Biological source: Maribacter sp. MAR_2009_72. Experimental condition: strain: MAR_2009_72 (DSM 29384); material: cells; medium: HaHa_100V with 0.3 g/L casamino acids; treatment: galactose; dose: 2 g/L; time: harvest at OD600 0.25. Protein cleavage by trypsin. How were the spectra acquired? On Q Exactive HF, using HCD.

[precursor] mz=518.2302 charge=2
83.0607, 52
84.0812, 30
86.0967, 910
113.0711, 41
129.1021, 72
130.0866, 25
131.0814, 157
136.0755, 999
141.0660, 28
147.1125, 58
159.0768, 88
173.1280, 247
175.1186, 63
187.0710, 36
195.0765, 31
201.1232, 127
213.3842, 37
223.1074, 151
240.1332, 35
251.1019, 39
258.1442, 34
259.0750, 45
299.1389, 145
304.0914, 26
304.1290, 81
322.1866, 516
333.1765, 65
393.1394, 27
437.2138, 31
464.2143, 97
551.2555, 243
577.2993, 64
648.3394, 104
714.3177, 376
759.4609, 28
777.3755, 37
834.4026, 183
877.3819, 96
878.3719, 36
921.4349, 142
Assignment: ASYYNDFR [very strong, 99%]
Chemical formula: C47H62N12O15 | Calculated monoisotopic mass: 1034.4458 Da | Intensity explained: 52% | Neutral mass: 1034.446 Da
Identified fragments: 175.1186: y1 | 322.1866: y2 | 437.2138: y3 | 551.2555: y4 | 714.3177: y5 | 877.3819: y6 | 159.0768: b2 | 141.0660: b2-H2O | 304.1290: b3-H2O | 131.0814: a2 | 223.1074: internal SY-CO | 251.1019: internal SY | 393.1394: internal YND | 136.0755: immonium Y
Another precursor seems to contribute: LSGEALMGEK (2+, m/z 517.76): 147.1125: y1 | 201.1232: b2 | 258.1442: b3 | 333.1765: y3 | 464.2143: y4 | 577.2993: y5 | 648.3394: y6 | 777.3755: y7 | 834.4026: y8 | 921.4349: y9